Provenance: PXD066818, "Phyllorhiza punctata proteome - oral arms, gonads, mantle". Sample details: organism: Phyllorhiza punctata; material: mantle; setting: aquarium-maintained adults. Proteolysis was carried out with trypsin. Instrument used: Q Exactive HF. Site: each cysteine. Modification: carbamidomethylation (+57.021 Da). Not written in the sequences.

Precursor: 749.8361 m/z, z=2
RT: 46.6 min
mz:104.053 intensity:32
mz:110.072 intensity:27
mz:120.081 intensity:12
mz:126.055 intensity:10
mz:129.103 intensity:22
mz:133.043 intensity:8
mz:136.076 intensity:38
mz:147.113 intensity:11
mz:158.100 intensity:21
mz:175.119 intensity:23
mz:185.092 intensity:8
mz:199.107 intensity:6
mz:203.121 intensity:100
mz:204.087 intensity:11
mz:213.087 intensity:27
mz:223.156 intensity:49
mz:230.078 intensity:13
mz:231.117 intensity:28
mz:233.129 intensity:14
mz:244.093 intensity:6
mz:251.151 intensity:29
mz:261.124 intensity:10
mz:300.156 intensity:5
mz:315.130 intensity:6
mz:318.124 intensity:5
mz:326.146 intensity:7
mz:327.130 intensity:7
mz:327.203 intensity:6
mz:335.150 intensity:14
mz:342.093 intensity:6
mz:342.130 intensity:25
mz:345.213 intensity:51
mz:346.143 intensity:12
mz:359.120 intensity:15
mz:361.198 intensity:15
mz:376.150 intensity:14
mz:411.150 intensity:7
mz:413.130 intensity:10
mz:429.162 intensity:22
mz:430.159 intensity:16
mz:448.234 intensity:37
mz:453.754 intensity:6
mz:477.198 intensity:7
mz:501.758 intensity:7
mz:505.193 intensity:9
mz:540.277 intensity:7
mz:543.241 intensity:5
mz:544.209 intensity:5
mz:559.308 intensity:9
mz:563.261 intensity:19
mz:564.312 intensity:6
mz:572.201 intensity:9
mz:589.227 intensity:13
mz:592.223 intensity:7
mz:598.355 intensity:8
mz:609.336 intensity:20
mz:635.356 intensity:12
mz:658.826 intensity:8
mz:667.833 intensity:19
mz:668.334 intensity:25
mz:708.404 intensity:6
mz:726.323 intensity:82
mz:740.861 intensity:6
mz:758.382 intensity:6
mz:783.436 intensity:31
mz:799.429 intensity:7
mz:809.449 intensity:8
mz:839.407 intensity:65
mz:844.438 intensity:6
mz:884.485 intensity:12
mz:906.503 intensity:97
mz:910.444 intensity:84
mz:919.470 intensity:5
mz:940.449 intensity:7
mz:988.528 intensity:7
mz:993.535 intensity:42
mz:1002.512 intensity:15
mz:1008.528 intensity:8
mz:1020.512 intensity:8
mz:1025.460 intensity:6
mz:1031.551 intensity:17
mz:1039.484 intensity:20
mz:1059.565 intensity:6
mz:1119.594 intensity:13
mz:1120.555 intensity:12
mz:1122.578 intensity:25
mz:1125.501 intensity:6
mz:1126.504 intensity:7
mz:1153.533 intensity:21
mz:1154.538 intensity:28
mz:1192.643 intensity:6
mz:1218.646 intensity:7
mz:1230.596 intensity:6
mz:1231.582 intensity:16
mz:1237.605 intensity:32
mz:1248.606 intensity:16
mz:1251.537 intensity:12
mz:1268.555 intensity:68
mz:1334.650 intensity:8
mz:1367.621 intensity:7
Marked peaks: 175.12 = y1; 335.15 = y2; 448.23 = y3; 563.26 = y4; 726.32 = y5; 839.41 = y6; 910.44 = y7; 1039.48 = y8; 1153.53 = y9; 1268.56 = y10; 1367.62 = y11; 231.12 = b2; 346.14 = b3; 589.23 = b5; 318.12 = y2-17; 1251.54 = y10-17; 572.20 = b5-17; 203.12 = a2; 315.13 = int. NEA; 359.12 = int. DNE; 430.16 = int. DNEA; 104.05 = imm(M); 133.04 = imm(C(cam)); 136.08 = imm(Y); 1154.54 = y9 isotope
Best candidate: MVDNEAIYDICR (favoured) / MVDNEALYDICR (outside chance)
I/L variants: identical fragment masses.
Precursor neutral mass: 1497.658 Da